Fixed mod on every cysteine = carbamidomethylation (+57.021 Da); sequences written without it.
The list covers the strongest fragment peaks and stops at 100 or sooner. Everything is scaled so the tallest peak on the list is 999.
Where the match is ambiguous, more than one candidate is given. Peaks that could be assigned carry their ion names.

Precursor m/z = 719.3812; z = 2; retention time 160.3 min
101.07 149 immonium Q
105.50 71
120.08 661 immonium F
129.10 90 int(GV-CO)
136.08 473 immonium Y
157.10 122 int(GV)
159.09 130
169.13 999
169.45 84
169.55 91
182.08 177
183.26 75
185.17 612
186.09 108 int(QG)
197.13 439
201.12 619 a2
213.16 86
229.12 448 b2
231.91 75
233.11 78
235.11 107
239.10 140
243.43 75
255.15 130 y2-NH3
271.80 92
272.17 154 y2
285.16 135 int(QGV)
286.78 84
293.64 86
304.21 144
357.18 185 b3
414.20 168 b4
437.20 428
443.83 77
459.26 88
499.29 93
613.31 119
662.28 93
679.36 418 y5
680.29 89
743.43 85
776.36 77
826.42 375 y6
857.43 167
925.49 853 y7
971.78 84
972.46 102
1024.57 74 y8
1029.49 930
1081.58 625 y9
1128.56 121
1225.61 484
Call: DLQGVVFPYFPR
Reliability: 99%
Alternative assignments: none close
PTMs: none; Formula: C70H100N16O17; Calculated mass: 1436.7452 Da; Error: +1.8 ppm; Backbone bonds with an ion: 7 of 11; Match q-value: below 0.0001; From protein: Hyaluronan and proteoglycan link protein 1 (HAPLN1, P10915); Observed mass: 1436.748 Da; Cleavage: one end was not made by the enzyme; Order not shown by the fragments: D1-L2, P8-F10, P11-R12

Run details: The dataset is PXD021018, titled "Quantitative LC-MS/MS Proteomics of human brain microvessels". The sample material stems from Homo sapiens. Sample details: material: brain microvessels; extract: tryptic peptides (FASP). Proteins were cut into peptides with trypsin. The spectra come from Q Exactive HF, and fragmentation was by HCD.